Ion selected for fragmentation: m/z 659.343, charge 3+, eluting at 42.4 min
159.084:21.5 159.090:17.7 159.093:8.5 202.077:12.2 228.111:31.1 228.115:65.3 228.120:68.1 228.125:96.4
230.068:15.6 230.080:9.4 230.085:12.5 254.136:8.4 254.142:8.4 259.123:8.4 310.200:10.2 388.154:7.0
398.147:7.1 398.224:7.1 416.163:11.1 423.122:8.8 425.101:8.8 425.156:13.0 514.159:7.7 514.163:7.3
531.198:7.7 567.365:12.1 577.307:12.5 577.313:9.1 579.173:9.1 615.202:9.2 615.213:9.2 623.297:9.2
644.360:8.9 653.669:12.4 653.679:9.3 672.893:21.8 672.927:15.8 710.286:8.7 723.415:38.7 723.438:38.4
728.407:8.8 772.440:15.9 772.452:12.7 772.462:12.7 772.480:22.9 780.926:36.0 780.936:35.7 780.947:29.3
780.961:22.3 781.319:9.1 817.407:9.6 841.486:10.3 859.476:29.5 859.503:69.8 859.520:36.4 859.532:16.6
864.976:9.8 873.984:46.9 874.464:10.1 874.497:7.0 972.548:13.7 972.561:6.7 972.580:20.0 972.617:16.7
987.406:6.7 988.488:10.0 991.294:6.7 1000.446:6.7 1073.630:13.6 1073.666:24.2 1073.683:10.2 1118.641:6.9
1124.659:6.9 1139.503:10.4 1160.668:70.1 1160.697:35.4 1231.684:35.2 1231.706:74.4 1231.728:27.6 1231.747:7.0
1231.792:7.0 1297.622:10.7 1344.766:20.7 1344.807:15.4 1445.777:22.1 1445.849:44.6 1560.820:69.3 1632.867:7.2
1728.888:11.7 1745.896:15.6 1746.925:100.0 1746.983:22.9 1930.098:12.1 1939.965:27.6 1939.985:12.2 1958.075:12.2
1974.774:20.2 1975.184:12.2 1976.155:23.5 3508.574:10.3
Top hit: DNWDTLASTLSKVREQL (99%)
Mods: none
Elemental formula: C85H138N24O30
Calculated monoisotopic mass: 1975.0011 Da
Share of listed intensity explained: 39%
Measured neutral mass: 1975.007 Da
Annotated peaks:
immonium W	159.093
a2+	202.077
b2+	230.080
a3+	388.154
b3-H2O+	398.147
b3+	416.163
b4-NH3+	514.159
b4+	531.198
b5-NH3+	615.202
y5+	644.360
p-NH3+++	653.669
y12++	672.893
y13++	723.415
y14-NH3++	772.440
y6+	772.462
y14++	780.936
y7-H2O+	841.486
y7+	859.503
y15-H2O++	864.976
y15++	873.984
y15++ iso1	874.497
y8+	972.580
b9-NH3+	987.406
y9+	1073.630
y10+	1160.668
y11+	1231.706
y12+	1344.766
y13+	1445.849
y14+	1560.820
y15-H2O+	1728.888
y15+	1746.925

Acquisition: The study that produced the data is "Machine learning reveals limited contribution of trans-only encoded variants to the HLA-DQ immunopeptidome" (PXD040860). Source organism: Homo sapiens. Recorded for this sample: run type: fraction series; strain: IHW09013; material: HLA-homozygous B lymphoblastoid cells; medium: RPMI with 15% fetal bovine serum and sodium pyruvate; extract: HLA-DQ-bound peptides (SPVL3 antibody affinity eluate); fraction: RP-HPLC fraction 26. The peptides under study were measured in the absence of a protease digestion step. Tandem mass spectra were obtained on TripleTOF 5600.